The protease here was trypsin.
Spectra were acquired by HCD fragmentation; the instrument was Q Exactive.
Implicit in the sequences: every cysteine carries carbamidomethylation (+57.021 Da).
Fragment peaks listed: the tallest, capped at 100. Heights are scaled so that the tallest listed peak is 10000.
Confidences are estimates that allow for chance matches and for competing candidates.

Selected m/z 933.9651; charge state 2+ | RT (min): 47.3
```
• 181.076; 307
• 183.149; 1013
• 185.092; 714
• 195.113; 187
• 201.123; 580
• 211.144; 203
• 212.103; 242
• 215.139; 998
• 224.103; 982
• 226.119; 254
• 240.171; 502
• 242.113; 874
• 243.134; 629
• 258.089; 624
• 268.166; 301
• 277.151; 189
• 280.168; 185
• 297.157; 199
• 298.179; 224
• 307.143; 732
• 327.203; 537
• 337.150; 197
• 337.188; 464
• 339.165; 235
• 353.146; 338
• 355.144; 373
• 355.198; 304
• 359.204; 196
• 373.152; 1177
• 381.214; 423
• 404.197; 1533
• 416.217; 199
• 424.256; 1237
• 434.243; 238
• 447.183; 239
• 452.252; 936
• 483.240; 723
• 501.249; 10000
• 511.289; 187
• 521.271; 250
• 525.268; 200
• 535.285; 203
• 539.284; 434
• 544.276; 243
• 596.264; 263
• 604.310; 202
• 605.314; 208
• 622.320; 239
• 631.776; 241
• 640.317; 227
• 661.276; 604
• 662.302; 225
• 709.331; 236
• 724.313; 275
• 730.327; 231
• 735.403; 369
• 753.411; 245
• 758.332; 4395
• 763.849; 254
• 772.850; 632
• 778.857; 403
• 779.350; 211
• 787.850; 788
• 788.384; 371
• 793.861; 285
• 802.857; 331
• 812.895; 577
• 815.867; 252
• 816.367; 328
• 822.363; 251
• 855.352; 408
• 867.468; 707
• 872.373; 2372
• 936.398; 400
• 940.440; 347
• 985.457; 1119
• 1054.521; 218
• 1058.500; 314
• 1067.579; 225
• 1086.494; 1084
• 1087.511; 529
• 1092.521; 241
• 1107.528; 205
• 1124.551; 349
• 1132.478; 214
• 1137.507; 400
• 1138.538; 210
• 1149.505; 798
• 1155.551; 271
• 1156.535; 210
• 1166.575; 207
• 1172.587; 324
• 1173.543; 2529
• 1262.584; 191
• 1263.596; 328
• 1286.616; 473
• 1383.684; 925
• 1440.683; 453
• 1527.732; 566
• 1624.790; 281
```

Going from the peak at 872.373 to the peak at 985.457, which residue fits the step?
Gap: 113.084 | Match: leucine or isoleucine (L/I) | Residue mass: 113.084

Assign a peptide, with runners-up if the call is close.
LEPSGPISTINPCPPCK (prob. 99%)

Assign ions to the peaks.
internal-PI-CO 183.149; internal-PS 185.092; internal-PP 195.113; internal-IS 201.123; internal-PI 211.144; internal-NP 212.103; a2 215.139; internal-PSG-H2O 224.103; internal-PSG 242.113; b2 243.134; internal-PC 258.089; internal-GPI 268.166; internal-PIS-H2O 280.168; internal-PIS 298.179; y2 307.143; internal-PSGP 339.165; internal-PCP 355.144; internal-SGPI 355.198; y3 404.197; internal-STIN 416.217; internal-PSGPI 452.252; y4-H2O 483.240; y4 501.249; internal-PSGPIS 539.284; y5 661.276; y6 758.332; y15(2+) 812.895; y7-NH3 855.352; y7 872.373; y8 985.457; y9 1086.494; y10 1173.543; y11 1286.616; y12 1383.684; y13 1440.683; y14 1527.732; y15 1624.790